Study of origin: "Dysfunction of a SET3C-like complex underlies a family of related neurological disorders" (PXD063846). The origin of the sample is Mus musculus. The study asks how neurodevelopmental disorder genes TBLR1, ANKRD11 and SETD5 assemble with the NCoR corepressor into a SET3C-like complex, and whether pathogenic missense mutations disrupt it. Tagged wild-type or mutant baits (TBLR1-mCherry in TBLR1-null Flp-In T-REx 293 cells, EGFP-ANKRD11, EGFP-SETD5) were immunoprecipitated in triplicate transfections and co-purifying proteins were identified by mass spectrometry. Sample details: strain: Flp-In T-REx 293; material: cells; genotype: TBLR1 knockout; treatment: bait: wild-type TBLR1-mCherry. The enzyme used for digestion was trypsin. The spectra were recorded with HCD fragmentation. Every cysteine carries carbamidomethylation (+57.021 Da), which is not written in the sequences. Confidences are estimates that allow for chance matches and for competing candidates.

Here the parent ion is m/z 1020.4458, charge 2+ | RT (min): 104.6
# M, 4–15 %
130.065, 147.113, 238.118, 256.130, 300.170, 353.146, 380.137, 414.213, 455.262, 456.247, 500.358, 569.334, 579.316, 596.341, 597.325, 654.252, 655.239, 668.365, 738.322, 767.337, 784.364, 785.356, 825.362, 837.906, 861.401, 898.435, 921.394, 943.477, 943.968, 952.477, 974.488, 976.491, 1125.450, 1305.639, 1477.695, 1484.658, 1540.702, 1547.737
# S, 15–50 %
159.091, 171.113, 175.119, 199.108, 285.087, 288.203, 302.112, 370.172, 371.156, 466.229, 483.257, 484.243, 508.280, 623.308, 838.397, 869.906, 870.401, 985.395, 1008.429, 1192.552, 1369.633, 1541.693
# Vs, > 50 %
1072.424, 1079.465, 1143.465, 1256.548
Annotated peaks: 147.113 -> y1, 159.091 -> imm(W), 238.118 -> int PTG-H2O, 256.130 -> int PTG, 302.112 -> b2, 370.172 -> int PTGN, 371.156 -> int DPTG, 483.257 -> int PTGNL, 508.280 -> y4, 596.341 -> int PTGNLL, 623.308 -> y5, 654.252 -> b6-NH3, 738.322 -> y6, 767.337 -> b7-NH3, 784.364 -> b7, 825.362 -> y7, 837.906 -> y16-CH4SO++, 861.401 -> y16-NH3++, 869.906 -> y16++, 921.394 -> y8-CH4SO, 985.395 -> y8, 1008.429 -> y9-CH4SO, 1072.424 -> y9, 1079.465 -> y10-CH4SO, 1125.450 -> y10-H2O, 1143.465 -> y10, 1192.552 -> y11-CH4SO, 1256.548 -> y11, 1305.639 -> y12-CH4SO, 1369.633 -> y12, 1540.702 -> y14, 1541.693 -> y14 isotope
Best match: WDPTGNLLASCSDDM(ox)TLK 90%
Chemical formula: C85H134N22O32S2 | Error: -10.1 ppm | Backbone bonds with an ion: 12 of 17 | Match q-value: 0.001 | Protein match: F-box-like/WD repeat-containing protein TBL1XR1 (Tbl1xr1, Q8BHJ5) | Organism: Mus musculus